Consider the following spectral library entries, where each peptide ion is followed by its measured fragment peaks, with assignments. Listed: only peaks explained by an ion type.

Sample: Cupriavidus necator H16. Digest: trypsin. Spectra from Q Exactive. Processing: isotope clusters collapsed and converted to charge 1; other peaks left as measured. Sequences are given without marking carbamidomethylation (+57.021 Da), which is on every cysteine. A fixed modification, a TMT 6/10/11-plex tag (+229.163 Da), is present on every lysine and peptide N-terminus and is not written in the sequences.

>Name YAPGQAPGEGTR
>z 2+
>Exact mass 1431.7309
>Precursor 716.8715
101.072 (18) imm(Q), 112.088 (28) imm(R-17), 155.083 (28) internal PG, 158.093 (42) y1-17, 159.078 (12) internal GT, 175.120 (126) y1, 230.172 (397) tag ion, 259.142 (12) y2-17, 283.142 (49) internal PGQ, 284.126 (35) internal PGE
316.164 (18) y3-17, 333.190 (153) y3, 341.147 (21) internal PGEG, 354.179 (34) internal APGQ, 365.241 (138) a1, 393.235 (338) b1, 436.278 (96) a2, 464.273 (278) b2, 599.281 (71) y6-17, 616.306 (100) y6
618.348 (32) b4, 670.317 (16) y7-17, 687.344 (44) y7, 746.406 (115) b5, 789.450 (29) a6, 817.443 (113) b6, 872.424 (41) y9, 952.451 (29) y10-17, 969.477 (364) y10, 1022.505 (17) y11-18
1023.490 (17) y11-17, 1040.515 (185) y11, 1100.561 (26) b9, 1432.743 (999) precursor
//
Est. probability: 99%